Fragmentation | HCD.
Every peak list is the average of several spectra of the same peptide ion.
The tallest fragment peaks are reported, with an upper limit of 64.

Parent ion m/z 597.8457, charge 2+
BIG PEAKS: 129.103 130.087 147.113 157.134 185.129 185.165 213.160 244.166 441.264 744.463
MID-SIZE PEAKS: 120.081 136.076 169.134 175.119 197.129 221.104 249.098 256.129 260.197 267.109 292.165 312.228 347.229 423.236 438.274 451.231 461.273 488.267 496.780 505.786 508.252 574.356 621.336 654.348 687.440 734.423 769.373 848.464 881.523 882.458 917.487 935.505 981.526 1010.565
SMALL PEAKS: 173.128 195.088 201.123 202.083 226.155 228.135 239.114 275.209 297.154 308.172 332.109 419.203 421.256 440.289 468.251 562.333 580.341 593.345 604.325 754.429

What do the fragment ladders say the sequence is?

The precursor has m/z 597.8457 and charge 2+, which gives a neutral mass of 1193.677 Da.

From a start of water plus a proton (19.018), the y ions read from the C-terminal end:
y1 147.113: +128.095 = K
y2 260.197: +113.084 = L/I
y3 347.229: +87.032 = S
y4 461.273: +114.044 = N
y5 574.356: +113.083 = L/I
y6 687.440: +113.084 = L/I
y7 744.463: +57.023 = G
y8 881.523: +137.060 = H
y9 1010.565: +129.042 = E
From the last y ion to the whole peptide (MH+): 184.12 = perhaps A + L/I (order unknown)

The b ladder begins at 1.007 (a proton) and is read from the N-terminus:
b2 185.129: +184.122 = perhaps A + L/I (order unknown)
b4 451.231: +266.102 = perhaps E + H (order unknown)
b5 508.252: +57.021 = G
b6 621.336: +113.084 = L/I
b7 734.423: +113.087 = L/I
b8 848.464: +114.041 = N
b9 935.505: +87.041 = S
Step from the last b ion to MH+ less water: 241.17 = perhaps K + L/I (order unknown)

Result: <gap 184.122>EHGLLNSLK, incomplete where a mass is shown. Read L as L or I.

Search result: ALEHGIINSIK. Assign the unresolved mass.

AL accounts for the 184.122 gap (calc. 184.121).
Total: 1193.677 Da calculated, 1193.677 Da from the precursor.

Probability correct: 0.99
Annotation: y1 (147.113), y2 (260.197), y3 (347.229), y4 (461.273), y5 (574.356), y6 (687.440), y7 (744.463), y8 (881.523), y8^2 (441.264), y9 (1010.565), y9^2 (505.786), y10^2 (562.333), b2 (185.129), b4 (451.231), b5 (508.252), b6 (621.336), b7 (734.423), b8 (848.464), b9 (935.505), b9^2 (468.251), y1-H2O (129.103), y1-NH3 (130.087), y9-H2O^2 (496.780), b9-H2O (917.487), a2 (157.134), a4 (423.236), a6 (593.345), internal SI-CO (173.128), internal HG (195.088), internal SI (201.123), internal NS (202.083), internal IN (228.135), internal EH-CO (239.114), internal EH-H2O (249.098), internal EH (267.109), internal HGI (308.172), internal HGII (421.256)